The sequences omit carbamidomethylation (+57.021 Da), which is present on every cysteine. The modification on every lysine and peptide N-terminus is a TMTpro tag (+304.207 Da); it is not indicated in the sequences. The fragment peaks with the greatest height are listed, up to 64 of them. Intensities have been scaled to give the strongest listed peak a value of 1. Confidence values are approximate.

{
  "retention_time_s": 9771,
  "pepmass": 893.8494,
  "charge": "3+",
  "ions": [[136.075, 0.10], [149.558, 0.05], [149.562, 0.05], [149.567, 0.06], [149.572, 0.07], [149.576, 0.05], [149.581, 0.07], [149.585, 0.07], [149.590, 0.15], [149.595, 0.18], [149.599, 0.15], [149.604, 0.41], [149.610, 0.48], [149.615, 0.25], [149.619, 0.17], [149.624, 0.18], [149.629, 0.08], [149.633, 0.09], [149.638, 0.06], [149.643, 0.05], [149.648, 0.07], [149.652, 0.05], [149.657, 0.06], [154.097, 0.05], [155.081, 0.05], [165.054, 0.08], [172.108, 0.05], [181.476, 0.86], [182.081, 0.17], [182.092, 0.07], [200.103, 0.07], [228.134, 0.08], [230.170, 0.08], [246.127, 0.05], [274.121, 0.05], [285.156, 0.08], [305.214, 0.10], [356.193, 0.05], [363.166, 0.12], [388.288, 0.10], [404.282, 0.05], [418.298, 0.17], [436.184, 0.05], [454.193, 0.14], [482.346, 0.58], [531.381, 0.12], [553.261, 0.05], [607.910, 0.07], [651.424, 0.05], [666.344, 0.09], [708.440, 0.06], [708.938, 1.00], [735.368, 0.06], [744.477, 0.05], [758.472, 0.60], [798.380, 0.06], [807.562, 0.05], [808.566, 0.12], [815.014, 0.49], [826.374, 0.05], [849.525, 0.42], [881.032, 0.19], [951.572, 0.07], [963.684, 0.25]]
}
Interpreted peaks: {"y1 +Y": 182.081, "b1 +L": 418.298, "b2 +L": 531.381, "b3 +K": 963.684, "b3++": 482.346, "b6++ +PPG": 607.910, "b7++ +S": 651.424, "b8++ +D": 708.938, "b9++ +V": 758.472, "b10++ +L": 815.014, "b12++ +CI": 951.572, "y3-H2O": 363.166, "internal-AGV": 228.134, "internal-GVQ": 285.156, "internal-AGVQ": 356.193, "internal-PPGSD": 454.193, "internal-PPGSDV": 553.261, "imm Y": 136.075, "intact tag": 305.214}
Proposed peptide: LLKPPGSDVLCILGAGVQAY - high, 99%
Modified residues: only the fixed ones; Formula: C110[13C]14H205N25[15N]4O33S; Precursor error: -2.3 ppm; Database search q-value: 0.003; From protein: Ketimine reductase mu-crystallin (Crym, O54983); Location: 129-148; Taxon: Mus musculus; Specificity: one end was not made by the enzyme

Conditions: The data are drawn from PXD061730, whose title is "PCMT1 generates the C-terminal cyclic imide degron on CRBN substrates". The study covers Homo sapiens and Mus musculus. Sample conditions: run type: fraction series; material: hippocampus; tmt channels: wild type and Crbn knockout mice (4 each); fraction: 14. Protease: trypsin. Measured on Orbitrap Eclipse (HCD).